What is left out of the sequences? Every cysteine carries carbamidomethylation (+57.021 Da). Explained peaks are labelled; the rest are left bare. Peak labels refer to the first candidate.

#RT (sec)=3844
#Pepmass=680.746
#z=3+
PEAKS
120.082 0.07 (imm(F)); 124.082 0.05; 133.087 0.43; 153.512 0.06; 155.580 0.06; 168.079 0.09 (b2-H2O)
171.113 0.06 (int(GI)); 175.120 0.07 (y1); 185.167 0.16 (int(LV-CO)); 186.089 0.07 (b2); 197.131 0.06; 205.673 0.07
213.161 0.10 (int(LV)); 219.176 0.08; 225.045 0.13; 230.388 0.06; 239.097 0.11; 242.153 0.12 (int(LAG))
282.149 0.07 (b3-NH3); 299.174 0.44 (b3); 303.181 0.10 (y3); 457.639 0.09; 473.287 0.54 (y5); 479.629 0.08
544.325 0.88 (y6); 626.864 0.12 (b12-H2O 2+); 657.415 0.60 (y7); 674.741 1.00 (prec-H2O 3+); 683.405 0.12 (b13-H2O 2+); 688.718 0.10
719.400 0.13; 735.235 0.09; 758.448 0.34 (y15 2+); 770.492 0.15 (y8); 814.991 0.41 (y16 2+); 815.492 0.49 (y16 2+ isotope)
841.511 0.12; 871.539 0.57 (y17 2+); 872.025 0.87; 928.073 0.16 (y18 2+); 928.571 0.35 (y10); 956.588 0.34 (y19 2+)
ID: QGILLVRFNASALLAGLGAR
Confidence: firm
Mods: none; Calculated mass: 2039.2004 Da; Explained intensity: 74%; Bond coverage: 12 of 19; From protein: Probable N-acetyltransferase 16 (NAT16, Q8N8M0); Species: Homo sapiens; Measured neutral mass: 2039.216 Da

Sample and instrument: Species of origin: Homo sapiens. Digestion enzyme: trypsin. For these spectra the fragmentation method was HCD.